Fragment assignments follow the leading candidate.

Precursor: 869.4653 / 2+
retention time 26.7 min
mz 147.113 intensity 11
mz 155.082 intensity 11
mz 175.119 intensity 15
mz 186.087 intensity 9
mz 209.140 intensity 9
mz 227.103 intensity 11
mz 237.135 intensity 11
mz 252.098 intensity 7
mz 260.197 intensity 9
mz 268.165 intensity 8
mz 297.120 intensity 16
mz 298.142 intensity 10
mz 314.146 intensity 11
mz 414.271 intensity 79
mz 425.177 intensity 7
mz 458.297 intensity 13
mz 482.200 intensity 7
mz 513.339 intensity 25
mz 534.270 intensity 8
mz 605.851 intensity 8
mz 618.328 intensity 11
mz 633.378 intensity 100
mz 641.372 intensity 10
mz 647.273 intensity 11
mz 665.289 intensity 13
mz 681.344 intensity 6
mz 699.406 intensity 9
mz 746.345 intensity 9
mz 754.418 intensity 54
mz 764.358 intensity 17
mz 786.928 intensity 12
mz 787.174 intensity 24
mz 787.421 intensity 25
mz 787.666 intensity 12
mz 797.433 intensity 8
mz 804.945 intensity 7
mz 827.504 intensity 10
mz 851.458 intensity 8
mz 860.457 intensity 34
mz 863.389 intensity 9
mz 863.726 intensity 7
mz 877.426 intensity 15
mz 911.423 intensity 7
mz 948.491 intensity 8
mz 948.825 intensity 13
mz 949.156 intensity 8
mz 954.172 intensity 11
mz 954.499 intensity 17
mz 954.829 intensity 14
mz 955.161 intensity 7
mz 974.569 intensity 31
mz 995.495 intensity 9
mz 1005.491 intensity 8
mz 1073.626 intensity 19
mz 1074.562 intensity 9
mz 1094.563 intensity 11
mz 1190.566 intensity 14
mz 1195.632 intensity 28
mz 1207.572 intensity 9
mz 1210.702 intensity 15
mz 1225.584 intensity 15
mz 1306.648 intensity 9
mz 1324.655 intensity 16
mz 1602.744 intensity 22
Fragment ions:
  147.113 y1 +K
  260.197 y2 +L
  414.271 y4 +PG
  513.339 y5 +V
  699.406 y7 +AD
  827.504 y8 +K
  974.569 y9 +F
  1210.702 y11 +HV
  605.851 y11^2+
  641.372 y12^2+ +A
  754.418 y14^2+ +PE
  804.945 y15^2+ +T
  665.289 b6
  764.358 b7 +V
  911.423 b8 +F
  1225.584 b11 +KAD
  1324.655 b12 +V
  647.273 b6-H2O
  746.345 b7-H2O
  1207.572 b11-H2O
  1306.648 b12-H2O
  860.457 precursor-H2O^2+
  155.082 int. PG
  209.140 int. HV-CO
  227.103 int. PE
  237.135 int. HV
  268.165 int. PGL
  298.142 int. PEA
  534.270 int. PEAHV
Interpretation: ETPEAHVFKADVPGLK
Match probability: 99%
PTMs: none; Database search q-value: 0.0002

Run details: Sample origin: Arabidopsis thaliana. Experimental condition: strain: Columbia-0; material: germinating seeds; genotype: wild type; extract: total protein, chloroform/methanol precipitation, tryptic digest. The proteins had been digested by trypsin. How were the spectra acquired? On Q Exactive HF, using HCD.